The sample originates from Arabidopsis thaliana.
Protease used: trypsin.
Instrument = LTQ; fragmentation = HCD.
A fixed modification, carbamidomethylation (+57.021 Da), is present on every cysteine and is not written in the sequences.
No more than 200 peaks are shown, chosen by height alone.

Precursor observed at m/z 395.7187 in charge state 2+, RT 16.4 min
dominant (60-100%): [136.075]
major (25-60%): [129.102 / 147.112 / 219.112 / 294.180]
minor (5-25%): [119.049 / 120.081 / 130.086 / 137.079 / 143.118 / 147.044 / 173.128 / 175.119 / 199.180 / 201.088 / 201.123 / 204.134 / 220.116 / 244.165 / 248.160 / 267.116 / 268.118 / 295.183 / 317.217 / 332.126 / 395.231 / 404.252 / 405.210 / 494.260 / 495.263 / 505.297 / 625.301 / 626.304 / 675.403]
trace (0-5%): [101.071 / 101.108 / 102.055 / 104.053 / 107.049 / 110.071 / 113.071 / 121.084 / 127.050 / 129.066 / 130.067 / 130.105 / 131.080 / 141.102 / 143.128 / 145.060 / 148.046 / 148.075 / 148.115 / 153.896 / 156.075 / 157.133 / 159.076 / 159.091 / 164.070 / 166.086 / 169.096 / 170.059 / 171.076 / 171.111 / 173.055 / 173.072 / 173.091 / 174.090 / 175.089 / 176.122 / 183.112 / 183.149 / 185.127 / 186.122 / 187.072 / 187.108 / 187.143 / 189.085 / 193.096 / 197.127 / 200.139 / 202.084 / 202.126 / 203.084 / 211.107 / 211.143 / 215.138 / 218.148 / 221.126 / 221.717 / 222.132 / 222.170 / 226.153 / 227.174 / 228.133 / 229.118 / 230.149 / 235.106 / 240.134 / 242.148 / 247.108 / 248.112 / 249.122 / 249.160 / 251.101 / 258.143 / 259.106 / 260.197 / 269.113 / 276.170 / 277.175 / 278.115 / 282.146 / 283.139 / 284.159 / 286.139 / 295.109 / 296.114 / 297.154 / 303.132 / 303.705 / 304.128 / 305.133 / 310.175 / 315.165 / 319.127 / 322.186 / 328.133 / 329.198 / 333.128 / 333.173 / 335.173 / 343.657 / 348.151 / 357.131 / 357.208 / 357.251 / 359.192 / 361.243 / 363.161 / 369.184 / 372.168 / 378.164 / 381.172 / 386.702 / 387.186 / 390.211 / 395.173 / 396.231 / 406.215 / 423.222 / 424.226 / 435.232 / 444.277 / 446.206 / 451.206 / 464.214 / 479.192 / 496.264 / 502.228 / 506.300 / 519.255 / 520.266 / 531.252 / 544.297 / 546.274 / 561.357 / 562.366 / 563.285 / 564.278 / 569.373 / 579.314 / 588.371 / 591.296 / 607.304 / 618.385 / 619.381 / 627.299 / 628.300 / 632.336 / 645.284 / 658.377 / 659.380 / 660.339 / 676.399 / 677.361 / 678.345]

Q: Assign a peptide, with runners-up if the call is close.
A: DGLTSLGK (99%)

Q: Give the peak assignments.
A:
| m/z | ion |
|---|---|
| 147.112 | y1 |
| 204.134 | y2 |
| 317.217 | y3 |
| 404.252 | y4 |
| 505.297 | y5 |
| 618.385 | y6 |
| 675.403 | y7 |
| 173.055 | b2 |
| 286.139 | b3 |
| 387.186 | b4 |
| 129.102 | y1-H2O |
| 130.086 | y1-NH3 |
| 186.122 | y2-H2O |
| 187.108 | y2-NH3 |
| 658.377 | y7-NH3 |
| 329.198 | y7-H2O++ |
| 145.060 | a2 |
| 258.143 | a3 |
| 359.192 | a4 |
| 101.108 | K immonium |
| 130.105 | y1-H2O 13C |
| 148.115 | y1 13C |
| 506.300 | y5 13C |

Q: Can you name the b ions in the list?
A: b2, b3 and b4.